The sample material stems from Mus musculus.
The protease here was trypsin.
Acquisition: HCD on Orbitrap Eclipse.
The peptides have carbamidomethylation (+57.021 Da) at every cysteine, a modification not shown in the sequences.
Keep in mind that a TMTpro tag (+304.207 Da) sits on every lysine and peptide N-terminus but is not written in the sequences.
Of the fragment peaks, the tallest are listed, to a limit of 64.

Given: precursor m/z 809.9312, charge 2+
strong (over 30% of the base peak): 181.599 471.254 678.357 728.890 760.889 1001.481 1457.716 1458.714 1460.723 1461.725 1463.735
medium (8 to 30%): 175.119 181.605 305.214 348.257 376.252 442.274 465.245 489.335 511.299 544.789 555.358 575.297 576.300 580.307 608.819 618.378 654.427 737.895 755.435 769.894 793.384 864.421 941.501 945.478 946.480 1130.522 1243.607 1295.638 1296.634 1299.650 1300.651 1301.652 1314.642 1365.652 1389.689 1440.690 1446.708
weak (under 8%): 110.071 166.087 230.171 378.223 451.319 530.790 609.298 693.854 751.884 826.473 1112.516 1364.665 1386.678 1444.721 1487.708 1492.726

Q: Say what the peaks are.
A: {"y1": 175.119, "y6": 678.357, "y7": 793.384, "y8": 864.421, "y9": 1001.481, "y10": 1130.522, "y11": 1243.607, "b1": 376.252, "b2": 489.335, "b3": 618.378, "b4": 755.435, "b5": 826.473, "b6": 941.501, "b6(2+)": 471.254, "b7(2+)": 544.789, "b8(2+)": 580.307, "b9(2+)": 608.819, "y10-H2O": 1112.516, "a1": 348.257, "immonium H": 110.071, "whole tag": 305.214}

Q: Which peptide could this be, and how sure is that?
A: AIEHADFAGVER
Confidence: firm